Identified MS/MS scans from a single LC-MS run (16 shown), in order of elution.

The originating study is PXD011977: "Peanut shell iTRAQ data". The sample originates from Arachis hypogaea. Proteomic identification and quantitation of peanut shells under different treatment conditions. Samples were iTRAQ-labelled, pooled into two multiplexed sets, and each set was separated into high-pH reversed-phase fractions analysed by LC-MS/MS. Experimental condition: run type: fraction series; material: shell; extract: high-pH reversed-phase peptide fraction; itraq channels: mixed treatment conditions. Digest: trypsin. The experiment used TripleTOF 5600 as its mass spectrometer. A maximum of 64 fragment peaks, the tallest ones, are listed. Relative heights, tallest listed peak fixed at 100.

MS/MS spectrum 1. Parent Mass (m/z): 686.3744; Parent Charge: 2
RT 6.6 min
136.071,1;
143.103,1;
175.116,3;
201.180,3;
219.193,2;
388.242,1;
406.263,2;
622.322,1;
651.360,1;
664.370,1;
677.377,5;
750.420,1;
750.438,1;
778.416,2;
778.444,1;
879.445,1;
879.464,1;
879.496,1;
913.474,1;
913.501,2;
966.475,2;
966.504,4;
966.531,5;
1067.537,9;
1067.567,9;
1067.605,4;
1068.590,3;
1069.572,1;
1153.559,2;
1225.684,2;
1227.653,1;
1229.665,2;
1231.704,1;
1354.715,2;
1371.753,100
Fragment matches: 1371.753 -> precursor, 677.377 -> precursor-H2O++, 966.504 -> y9, 175.116 -> y1, 406.263 -> b1, 913.501 -> b6, 778.416 -> y7, 622.322 -> y5, 879.464 -> y8, 750.438 -> b5, 651.360 -> b4
Best hit: (itraq8)-TSTGVYVANR - 0.90

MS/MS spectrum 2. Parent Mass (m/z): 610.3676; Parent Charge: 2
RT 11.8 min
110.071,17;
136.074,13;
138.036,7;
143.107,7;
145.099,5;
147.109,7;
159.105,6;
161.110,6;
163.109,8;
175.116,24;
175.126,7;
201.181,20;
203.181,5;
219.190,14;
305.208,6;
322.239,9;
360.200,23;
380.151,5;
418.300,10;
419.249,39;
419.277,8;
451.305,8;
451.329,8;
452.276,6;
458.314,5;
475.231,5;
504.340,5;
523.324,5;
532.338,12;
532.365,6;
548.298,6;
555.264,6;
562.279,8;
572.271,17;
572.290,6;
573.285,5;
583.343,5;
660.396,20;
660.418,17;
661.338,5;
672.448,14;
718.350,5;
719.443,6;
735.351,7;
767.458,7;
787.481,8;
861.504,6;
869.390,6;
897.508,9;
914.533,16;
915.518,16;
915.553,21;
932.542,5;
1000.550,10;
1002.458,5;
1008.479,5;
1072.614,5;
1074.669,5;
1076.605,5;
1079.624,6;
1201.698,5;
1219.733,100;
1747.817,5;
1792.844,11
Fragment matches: 1219.733 -> precursor, 175.116 -> y1, 914.533 -> b6-H2O, 915.518 -> b6-NH3, 672.448 -> y6, 787.481 -> y7, 548.298 -> b2, 861.504 -> b5, 458.314 -> y4, 932.542 -> b6
Best hit: (itraq8)-QDTIVAIR - 0.90

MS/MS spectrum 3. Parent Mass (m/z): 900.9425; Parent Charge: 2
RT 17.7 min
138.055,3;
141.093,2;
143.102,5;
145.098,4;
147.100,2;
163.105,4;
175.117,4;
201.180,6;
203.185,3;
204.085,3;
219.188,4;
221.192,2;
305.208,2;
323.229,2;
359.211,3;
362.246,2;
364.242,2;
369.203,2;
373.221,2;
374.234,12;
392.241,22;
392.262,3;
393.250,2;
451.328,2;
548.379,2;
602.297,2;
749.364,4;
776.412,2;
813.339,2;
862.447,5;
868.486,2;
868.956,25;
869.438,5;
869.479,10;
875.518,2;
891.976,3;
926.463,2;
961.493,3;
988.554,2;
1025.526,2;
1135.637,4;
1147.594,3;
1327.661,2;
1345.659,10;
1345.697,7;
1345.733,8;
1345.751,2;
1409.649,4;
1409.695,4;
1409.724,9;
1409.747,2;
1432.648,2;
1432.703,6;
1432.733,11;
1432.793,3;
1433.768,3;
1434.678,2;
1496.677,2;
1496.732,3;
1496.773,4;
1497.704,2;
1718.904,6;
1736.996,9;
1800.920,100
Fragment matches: 1800.920 -> precursor, 392.241 -> b1, 862.447 -> y8-CH4SO, 1409.695 -> y13, 749.364 -> y7-CH4SO, 175.117 -> y1, 1135.637 -> b8, 988.554 -> b7, 776.412 -> b5, 1025.526 -> y9
Best hit: (itraq8)-SPTGEVIFGGETM(ox)R - 0.90

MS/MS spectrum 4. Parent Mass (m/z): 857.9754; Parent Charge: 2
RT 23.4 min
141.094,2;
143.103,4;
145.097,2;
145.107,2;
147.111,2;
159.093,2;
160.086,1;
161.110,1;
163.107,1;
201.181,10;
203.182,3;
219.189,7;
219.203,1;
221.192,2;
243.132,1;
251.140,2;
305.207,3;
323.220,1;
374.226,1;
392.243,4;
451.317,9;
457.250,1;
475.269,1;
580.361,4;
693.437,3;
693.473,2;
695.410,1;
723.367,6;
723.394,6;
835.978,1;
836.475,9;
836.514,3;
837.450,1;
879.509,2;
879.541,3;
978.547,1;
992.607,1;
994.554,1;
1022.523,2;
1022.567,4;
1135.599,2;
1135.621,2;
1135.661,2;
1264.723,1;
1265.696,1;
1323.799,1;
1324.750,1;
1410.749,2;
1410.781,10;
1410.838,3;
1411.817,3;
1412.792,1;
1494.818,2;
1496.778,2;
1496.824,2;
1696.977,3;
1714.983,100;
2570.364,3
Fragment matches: 1714.983 -> precursor, 451.317 -> y1, 836.475 -> b5, 723.394 -> b4, 580.361 -> y2, 392.243 -> b1, 693.437 -> y3, 159.093 -> immonium W, 1135.621 -> b7, 879.509 -> y4, 992.607 -> y5
Best hit: (itraq8)-STTELWLEK(itraq8) - 0.99

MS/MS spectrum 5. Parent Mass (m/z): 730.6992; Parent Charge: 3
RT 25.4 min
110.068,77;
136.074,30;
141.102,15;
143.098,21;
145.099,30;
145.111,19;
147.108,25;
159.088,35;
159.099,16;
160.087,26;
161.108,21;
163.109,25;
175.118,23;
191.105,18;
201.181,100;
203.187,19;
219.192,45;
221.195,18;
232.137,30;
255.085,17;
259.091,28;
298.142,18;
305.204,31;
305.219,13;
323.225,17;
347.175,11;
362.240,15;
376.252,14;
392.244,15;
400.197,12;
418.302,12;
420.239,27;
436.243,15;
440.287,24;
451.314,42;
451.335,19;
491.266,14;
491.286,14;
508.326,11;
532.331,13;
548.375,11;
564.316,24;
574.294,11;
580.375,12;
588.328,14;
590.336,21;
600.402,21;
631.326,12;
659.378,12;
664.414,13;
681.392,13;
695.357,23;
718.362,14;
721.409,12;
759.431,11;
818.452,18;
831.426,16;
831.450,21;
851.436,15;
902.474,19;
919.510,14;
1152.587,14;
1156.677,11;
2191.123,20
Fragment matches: 232.137 -> y2, 564.316 -> b2, 175.118 -> y1, 695.357 -> b3, 902.474 -> y10, 831.426 -> y9, 851.436 -> b5, 574.294 -> y6
Best hit: (itraq8)-MQMVGWNHAASVVAGDGR - 0.90

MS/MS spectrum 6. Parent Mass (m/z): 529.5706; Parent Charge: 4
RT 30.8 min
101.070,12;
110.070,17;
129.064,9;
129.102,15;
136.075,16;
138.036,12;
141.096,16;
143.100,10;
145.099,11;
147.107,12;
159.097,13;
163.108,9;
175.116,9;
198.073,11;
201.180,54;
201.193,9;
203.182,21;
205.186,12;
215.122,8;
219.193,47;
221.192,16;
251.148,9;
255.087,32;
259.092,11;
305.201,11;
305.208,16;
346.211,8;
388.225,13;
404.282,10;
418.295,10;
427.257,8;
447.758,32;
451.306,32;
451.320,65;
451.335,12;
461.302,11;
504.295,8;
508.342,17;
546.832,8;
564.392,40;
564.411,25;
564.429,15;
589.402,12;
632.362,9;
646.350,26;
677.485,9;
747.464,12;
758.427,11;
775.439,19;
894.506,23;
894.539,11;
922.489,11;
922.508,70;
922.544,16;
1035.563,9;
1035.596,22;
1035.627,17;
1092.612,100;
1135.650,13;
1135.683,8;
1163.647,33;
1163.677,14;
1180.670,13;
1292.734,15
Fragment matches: 1092.612 -> b8, 922.508 -> b6, 451.320 -> y1, 1163.647 -> b9, 646.350 -> b10++, 564.411 -> y2, 1035.596 -> b7, 775.439 -> b5, 388.225 -> b5++, 1135.650 -> a9, 101.070 -> immonium Q, 677.485 -> y3
Best hit: (itraq8)-RAEGGFLGAQFILK(itraq8) - 0.99

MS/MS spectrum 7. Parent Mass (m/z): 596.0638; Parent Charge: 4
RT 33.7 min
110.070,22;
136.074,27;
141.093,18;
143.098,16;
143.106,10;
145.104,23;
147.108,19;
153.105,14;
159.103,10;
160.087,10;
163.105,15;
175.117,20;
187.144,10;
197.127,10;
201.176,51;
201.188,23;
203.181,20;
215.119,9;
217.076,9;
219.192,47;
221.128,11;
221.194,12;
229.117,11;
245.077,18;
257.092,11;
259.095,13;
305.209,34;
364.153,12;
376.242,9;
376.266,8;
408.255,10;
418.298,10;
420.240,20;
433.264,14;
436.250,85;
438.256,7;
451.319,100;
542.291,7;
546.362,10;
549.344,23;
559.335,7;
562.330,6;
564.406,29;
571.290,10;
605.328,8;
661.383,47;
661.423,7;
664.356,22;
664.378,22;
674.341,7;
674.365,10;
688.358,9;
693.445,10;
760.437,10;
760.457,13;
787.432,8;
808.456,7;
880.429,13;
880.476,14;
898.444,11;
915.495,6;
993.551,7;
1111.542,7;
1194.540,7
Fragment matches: 451.319 -> y1, 436.250 -> b1, 564.406 -> y2, 549.344 -> b2, 664.356 -> b3, 664.378 -> y9++, 880.429 -> b5, 364.153 -> int(TFD), 408.255 -> a1, 693.445 -> y3, 1194.540 -> b9-H2O, 1111.542 -> b8, 808.456 -> y4
Best hit: (itraq8)-MIDTDSSGTITFDELK(itraq8) - 0.99

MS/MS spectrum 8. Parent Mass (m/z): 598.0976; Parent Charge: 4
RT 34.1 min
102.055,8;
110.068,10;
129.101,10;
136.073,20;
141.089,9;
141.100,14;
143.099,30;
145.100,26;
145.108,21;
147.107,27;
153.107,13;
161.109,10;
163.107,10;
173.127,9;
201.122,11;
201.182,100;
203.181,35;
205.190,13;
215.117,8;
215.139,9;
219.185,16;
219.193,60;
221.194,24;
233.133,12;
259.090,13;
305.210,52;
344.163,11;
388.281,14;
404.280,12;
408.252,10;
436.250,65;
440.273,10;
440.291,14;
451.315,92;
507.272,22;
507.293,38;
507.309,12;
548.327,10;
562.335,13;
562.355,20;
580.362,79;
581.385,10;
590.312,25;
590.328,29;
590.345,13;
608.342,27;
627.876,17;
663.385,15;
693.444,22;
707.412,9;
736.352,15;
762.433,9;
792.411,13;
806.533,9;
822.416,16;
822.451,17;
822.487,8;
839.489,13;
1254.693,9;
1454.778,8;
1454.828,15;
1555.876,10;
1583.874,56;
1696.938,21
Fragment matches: 451.315 -> y1, 580.362 -> y2, 436.250 -> b1, 1583.874 -> b9, 507.293 -> b2, 590.328 -> b3-H2O, 608.342 -> b3, 693.444 -> y3, 1696.938 -> b10, 562.355 -> y2-H2O, 822.451 -> b5, 627.876 -> b6++, 663.385 -> b7++, 1454.828 -> b8, 1555.876 -> a9, 408.252 -> a1, 806.533 -> y4, 762.433 -> int(K(itraq8)AEE), 707.412 -> b4, 102.055 -> immonium E
Best hit: (itraq8)-MATVDK(itraq8)AEELLEK(itraq8) - 0.99

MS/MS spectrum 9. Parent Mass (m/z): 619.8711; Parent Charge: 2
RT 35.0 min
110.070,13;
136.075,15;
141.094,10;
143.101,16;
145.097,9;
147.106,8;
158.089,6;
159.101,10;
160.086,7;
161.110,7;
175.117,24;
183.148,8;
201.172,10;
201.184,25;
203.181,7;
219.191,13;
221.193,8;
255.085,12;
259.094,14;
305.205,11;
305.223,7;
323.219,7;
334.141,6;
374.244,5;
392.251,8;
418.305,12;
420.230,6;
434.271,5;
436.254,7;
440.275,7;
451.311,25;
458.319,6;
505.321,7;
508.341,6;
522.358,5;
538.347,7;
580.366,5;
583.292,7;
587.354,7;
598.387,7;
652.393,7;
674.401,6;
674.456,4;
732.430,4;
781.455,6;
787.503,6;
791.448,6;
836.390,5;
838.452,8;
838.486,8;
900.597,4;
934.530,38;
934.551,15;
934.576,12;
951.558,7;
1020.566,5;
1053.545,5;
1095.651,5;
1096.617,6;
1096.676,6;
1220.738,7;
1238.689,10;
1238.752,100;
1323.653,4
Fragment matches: 175.117 -> y1, 838.452 -> b5, 392.251 -> b1, 505.321 -> b2, 652.393 -> b3, 587.354 -> y5, 951.558 -> b6, 781.455 -> b4
Best hit: (itraq8)-SLFEGILR - 0.90

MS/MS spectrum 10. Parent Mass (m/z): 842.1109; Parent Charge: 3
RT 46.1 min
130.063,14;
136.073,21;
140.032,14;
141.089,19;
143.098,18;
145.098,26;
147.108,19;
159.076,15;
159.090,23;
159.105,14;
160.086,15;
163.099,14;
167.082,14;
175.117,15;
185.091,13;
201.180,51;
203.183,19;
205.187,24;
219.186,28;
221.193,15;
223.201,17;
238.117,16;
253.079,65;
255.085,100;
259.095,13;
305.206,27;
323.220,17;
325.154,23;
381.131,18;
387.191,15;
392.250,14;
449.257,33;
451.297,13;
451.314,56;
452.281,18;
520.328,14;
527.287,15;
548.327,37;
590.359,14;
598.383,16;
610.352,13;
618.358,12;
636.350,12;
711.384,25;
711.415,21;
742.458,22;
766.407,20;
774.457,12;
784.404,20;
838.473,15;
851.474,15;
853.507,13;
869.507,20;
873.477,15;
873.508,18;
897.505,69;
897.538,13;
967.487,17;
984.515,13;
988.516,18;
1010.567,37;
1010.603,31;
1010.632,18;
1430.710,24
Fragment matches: 897.505 -> b6, 451.314 -> y1, 1010.567 -> b7, 784.404 -> b5, 766.407 -> b5-H2O, 988.516 -> y6, 452.281 -> b1, 598.383 -> y2, 873.477 -> y5, 610.352 -> b3
Best hit: (itraq8)-FGTSSLLPSASALDMGSFK(itraq8) - 0.99

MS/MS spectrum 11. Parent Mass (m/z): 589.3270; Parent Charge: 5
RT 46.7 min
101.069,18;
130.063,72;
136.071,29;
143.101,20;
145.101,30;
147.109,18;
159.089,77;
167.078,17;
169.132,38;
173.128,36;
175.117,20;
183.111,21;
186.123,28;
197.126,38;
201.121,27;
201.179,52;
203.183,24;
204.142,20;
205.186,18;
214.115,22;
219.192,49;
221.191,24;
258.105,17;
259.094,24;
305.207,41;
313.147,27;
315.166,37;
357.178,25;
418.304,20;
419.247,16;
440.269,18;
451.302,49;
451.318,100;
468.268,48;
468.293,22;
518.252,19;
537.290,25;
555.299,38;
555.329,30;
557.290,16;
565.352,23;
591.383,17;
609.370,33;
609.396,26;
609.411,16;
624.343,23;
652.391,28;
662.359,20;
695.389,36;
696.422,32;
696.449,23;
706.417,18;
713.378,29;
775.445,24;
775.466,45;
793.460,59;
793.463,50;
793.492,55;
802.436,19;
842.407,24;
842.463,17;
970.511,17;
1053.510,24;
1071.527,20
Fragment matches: 451.318 -> y1, 159.089 -> immonium W, 793.463 -> y5, 468.268 -> b1, 775.466 -> y5-H2O, 555.299 -> b2, 315.166 -> int(TVN), 696.422 -> y4, 713.378 -> a3, 609.396 -> y3, 537.290 -> b2-H2O, 357.178 -> int(QEV), 1053.510 -> b6-H2O, 1071.527 -> b6, 101.069 -> immonium Q, 591.383 -> y3-H2O, 970.511 -> b5
Best hit: (itraq8)-YSWTQTLQEVTVNVPVPSGTK(itraq8) - 0.90

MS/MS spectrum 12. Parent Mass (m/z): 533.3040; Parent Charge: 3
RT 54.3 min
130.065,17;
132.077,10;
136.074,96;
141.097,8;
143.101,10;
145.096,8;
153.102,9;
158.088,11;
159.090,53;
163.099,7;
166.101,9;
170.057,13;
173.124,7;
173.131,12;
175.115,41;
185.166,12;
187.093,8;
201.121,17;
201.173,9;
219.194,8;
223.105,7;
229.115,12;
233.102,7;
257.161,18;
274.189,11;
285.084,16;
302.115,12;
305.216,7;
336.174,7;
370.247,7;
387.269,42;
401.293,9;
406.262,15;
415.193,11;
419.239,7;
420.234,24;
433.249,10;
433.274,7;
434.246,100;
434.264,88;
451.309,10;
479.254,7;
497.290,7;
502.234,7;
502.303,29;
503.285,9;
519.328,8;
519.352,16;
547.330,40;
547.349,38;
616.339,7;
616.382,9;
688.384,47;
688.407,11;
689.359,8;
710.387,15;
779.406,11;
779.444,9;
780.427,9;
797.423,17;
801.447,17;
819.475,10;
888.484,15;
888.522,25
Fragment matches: 434.246 -> b1, 136.074 -> immonium Y, 159.090 -> immonium W, 688.384 -> y5, 387.269 -> y3, 175.115 -> y1, 547.330 -> b2, 502.303 -> y4, 257.161 -> y2-NH3, 797.423 -> b4, 801.447 -> y6, 519.352 -> a2, 888.484 -> y7, 406.262 -> a1, 710.387 -> b3, 274.189 -> y2, 415.193 -> int(LWD), 779.406 -> b4-H2O, 158.088 -> y1-NH3, 336.174 -> y5-NH3++, 370.247 -> y3-NH3
Best hit: (itraq8)-EIYSLWDLVR - 0.99

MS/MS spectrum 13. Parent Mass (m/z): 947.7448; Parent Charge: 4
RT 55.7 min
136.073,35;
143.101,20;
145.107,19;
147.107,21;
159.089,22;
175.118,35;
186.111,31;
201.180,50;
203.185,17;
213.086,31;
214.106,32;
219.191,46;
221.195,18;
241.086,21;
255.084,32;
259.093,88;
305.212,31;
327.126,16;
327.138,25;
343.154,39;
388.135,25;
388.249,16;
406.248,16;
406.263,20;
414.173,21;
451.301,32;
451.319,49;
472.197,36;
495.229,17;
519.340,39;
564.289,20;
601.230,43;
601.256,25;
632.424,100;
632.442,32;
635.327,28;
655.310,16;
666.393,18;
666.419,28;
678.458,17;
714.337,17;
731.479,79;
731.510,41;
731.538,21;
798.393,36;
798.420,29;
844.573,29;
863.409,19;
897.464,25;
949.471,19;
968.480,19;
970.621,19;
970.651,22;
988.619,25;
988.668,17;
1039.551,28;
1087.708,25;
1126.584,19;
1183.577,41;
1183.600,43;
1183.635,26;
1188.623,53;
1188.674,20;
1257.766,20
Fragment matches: 632.424 -> b3, 1188.623 -> y7, 451.319 -> y1, 731.510 -> b4, 519.340 -> b2, 136.073 -> immonium Y, 305.212 -> tag ion, 844.573 -> b5, 666.419 -> y3, 988.619 -> b7, 1087.708 -> b8, 406.263 -> b1, 1257.766 -> b10-H2O, 970.621 -> b7-H2O
Best hit: (itraq8)-TLLVLSGVTSLETLQSPNNSIQPDFYTNK(itraq8) - 0.90

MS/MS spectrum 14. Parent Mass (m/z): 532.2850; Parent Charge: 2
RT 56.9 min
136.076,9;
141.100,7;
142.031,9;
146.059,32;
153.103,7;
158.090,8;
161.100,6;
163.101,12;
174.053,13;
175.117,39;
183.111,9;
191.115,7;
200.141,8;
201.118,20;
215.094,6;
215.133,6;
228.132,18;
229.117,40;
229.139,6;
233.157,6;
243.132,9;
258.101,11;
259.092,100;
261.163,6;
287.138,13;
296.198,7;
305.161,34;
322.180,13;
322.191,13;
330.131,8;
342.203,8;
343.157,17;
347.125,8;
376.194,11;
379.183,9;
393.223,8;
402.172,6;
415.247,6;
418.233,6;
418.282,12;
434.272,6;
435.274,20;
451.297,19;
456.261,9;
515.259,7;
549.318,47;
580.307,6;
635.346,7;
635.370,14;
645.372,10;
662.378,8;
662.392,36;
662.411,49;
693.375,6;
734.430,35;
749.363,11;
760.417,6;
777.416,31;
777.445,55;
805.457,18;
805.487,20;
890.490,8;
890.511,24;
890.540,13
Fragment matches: 549.318 -> y4, 175.117 -> y1, 662.392 -> y5, 305.161 -> y2-NH3, 777.416 -> y6, 890.511 -> y7, 435.274 -> y3, 322.191 -> y2, 287.138 -> b2, 645.372 -> y5-NH3, 158.090 -> y1-NH3, 342.203 -> int(LDI), 515.259 -> b4, 402.172 -> b3
Best hit: (ac)-MLDINLFR - 0.99

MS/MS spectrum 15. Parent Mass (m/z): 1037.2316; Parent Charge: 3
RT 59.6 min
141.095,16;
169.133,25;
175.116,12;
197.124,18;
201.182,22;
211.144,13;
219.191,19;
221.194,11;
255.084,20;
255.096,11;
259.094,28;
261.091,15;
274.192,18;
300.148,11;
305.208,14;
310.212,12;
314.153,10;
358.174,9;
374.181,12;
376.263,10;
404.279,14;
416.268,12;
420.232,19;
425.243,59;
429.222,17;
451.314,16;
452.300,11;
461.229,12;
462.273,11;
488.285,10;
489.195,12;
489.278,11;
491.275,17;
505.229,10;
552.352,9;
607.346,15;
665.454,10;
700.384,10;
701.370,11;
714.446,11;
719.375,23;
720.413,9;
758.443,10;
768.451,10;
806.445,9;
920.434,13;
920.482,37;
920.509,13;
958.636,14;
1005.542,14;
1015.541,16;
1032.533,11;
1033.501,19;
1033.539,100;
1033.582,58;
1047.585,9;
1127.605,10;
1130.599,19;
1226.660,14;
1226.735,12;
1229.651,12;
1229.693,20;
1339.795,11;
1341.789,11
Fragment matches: 1033.539 -> b8, 719.375 -> b4, 1130.599 -> b9, 420.232 -> b1, 491.275 -> b2, 451.314 -> y1, 1015.541 -> b8-H2O, 1005.542 -> a8, 305.208 -> tag ion, 1226.660 -> y8, 1229.651 -> b10, 310.212 -> int(IPV), 701.370 -> b4-H2O, 1339.795 -> y9, 462.273 -> y5-H2O++, 665.454 -> y3, 552.352 -> y2
Best hit: (itraq8)-DALDSGGIPVIDLSLLTSPFELTK(itraq8) - 0.90

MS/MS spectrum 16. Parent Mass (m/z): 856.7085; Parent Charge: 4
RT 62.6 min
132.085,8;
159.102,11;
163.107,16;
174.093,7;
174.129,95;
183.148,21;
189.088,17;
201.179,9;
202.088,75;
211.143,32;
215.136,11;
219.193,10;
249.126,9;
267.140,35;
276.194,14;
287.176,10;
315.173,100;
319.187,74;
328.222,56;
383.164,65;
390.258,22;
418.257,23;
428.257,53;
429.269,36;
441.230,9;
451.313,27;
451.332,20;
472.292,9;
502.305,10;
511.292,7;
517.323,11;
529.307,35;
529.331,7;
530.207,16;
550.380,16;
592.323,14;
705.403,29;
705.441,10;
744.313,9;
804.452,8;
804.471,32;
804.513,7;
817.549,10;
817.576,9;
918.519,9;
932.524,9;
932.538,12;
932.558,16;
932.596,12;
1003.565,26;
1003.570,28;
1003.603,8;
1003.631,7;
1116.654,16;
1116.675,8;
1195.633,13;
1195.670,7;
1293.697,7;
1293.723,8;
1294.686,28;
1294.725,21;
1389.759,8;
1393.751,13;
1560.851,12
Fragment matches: 804.471 -> b5, 705.403 -> b4, 1003.570 -> b7, 451.313 -> y1, 932.558 -> y6, 1116.654 -> b8, 550.380 -> y2, 592.323 -> b3, 1560.851 -> y12, 932.538 -> b6, 817.549 -> y5, 1389.759 -> b11
Best hit: (itraq8)-GTELVQAIADSLFTLPSTEDVDGPLVK(itraq8) - 0.90